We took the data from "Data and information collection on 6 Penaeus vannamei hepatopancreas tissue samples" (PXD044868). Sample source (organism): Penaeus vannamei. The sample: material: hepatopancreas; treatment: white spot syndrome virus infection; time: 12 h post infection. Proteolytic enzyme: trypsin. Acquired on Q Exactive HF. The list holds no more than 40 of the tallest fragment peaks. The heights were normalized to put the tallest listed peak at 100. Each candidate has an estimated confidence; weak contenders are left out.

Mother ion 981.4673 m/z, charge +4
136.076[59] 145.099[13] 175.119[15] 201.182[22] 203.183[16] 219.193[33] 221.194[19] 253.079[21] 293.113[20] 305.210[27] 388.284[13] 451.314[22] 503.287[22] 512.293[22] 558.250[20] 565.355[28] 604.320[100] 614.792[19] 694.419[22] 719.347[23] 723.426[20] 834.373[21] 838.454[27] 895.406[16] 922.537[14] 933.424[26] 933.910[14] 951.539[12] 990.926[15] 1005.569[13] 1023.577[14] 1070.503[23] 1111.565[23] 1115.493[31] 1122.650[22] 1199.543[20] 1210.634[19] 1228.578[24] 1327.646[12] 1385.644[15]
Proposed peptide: K[iTRAQ8plex]FNLDTVYEGQTEIDGEMYSVEHVDDGPGAFR
Estimated confidence: probable, 85%
Close rivals: something unlisted (unlikely, 15%)
PTMs: an iTRAQ 8-plex tag on K1
Molecular formula: C165[13C]7H256N43[15N]O59S
Precursor mass error: +2.3 ppm
Explained intensity: 48%
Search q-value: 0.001
Neutral mass: 3921.840 Da
Stretches of unproven order: K1-N3, L4-D5, Y8-I14, D15-Y19, S20-V21, H23-V24, G27-F31
Fragment ions: 136.08 -> immonium Y; 175.12 -> y(1); 293.11 -> int. YE; 503.29 -> b(6)-H2O^2+; 512.29 -> b(6)^2+; 604.32 -> y(6); 694.42 -> b(3); 719.35 -> y(7); 834.37 -> y(8); 922.54 -> b(5); 990.93 -> y(18)^2+; 1005.57 -> b(6)-H2O; 1023.58 -> b(6); 1070.50 -> y(10); 1122.65 -> b(7); 1199.54 -> y(11); 1385.64 -> y(13)